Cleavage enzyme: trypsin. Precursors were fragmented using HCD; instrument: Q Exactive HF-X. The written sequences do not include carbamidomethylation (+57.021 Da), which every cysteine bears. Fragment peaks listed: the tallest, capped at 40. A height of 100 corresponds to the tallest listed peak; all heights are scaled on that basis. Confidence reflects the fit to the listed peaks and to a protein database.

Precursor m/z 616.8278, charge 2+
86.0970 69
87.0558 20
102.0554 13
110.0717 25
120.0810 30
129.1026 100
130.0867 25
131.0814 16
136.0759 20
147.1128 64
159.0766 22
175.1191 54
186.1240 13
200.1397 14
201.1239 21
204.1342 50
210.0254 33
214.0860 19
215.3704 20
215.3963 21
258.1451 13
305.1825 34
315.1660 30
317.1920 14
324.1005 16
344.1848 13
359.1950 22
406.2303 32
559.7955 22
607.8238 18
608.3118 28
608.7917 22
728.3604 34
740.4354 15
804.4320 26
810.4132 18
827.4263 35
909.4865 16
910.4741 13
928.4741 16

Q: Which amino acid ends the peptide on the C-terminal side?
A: Lysine [K].

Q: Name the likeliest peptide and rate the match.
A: RDDEVIVTTGK
Certainty: near certain, 99%
Next best: none

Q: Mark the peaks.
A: y1+ +K 147.1128, y2+ +G 204.1342, y3+ +T 305.1825, y4+ +T 406.2303, b6+ 728.3604, b7+ +V 827.4263, b8+ +T 928.4741, y1-H2O+ 129.1026, y1-NH3+ 130.0867, y2-H2O+ 186.1240, parent-H2O++ 607.8238, parent-NH3++ 608.3118, TG-CO internal 131.0814, TG internal 159.0766, VT internal 201.1239, VTTG internal 359.1950, imm L/I 86.0970, imm E 102.0554

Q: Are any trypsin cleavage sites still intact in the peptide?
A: 1 in total, after R1.

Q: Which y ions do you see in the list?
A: y1, y2, y3 and y4.